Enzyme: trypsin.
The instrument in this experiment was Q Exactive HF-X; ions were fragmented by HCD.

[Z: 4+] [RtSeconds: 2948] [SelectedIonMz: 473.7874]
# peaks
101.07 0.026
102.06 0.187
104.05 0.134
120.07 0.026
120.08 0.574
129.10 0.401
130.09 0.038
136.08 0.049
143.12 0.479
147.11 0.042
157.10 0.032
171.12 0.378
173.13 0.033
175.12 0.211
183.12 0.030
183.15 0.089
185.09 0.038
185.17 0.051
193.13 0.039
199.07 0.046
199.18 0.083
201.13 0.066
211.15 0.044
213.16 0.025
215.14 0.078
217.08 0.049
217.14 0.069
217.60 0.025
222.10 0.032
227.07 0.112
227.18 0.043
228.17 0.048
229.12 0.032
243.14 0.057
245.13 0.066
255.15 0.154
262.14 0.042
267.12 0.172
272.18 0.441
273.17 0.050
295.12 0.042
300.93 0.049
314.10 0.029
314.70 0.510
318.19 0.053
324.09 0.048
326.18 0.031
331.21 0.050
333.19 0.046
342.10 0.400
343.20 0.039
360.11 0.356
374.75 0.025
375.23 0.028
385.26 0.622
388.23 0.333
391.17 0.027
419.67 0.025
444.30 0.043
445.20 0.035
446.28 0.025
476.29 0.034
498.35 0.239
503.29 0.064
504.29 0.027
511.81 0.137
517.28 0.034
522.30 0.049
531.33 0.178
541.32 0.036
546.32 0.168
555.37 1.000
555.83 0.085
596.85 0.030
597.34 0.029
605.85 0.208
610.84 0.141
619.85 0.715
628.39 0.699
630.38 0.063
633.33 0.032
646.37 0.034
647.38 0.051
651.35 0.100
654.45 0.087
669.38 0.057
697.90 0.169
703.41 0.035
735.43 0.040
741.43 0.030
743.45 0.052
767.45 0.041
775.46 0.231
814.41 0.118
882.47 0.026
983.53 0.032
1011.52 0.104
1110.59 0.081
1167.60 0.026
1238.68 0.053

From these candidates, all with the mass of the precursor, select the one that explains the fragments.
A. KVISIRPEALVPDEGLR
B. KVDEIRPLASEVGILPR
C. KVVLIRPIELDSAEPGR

B.

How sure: firm, 99%
Fragment assignments: E immonium (102.06), y(1) (175.12), y(3)++ (193.13), b(2)-NH3 (211.15), b(2) (228.17), y(2)-NH3 (255.15), y(2) (272.18), b(3)-NH3 (326.18), b(3) (343.20), y(3) (385.26), b(8)++ (476.29), y(4) (498.35), b(14)+++ (503.29), b(9)++ (511.81), b(10)-H2O++ (546.32), y(5) (555.37), b(11)-H2O++ (610.84), b(11)++ (619.85), b(12)++ (669.38), b(13)++ (697.90), b(11) (1238.68)